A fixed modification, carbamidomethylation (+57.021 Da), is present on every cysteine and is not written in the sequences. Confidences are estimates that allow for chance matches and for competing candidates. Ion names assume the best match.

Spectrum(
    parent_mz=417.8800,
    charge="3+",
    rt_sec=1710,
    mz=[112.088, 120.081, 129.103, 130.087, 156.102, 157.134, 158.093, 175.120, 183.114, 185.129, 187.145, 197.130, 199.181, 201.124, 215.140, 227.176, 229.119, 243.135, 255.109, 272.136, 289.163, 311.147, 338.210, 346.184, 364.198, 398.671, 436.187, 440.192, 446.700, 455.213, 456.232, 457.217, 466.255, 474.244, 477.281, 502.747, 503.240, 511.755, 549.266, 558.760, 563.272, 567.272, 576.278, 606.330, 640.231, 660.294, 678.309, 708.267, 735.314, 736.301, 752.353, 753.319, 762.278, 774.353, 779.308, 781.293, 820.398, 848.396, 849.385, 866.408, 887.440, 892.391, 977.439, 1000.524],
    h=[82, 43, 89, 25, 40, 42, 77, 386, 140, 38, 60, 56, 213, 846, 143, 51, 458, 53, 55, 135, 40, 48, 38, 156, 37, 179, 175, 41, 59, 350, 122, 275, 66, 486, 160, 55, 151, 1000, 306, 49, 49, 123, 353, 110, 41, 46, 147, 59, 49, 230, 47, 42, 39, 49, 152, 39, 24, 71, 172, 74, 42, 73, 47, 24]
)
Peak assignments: 175.120 is y1 +R, 289.163 is y2 +N, 158.093 is y1-NH3, 272.136 is y2-NH3, 455.213 is b4-H2O, 112.088 is imm(R-NH3), 120.081 is imm(F)
Potential peptides:
- (carb)-GQLMTELFNR [40%]
- none of these [60%]
Measured neutral mass: 1250.618 Da

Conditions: The material is from Homo sapiens. Fragmentation by HCD.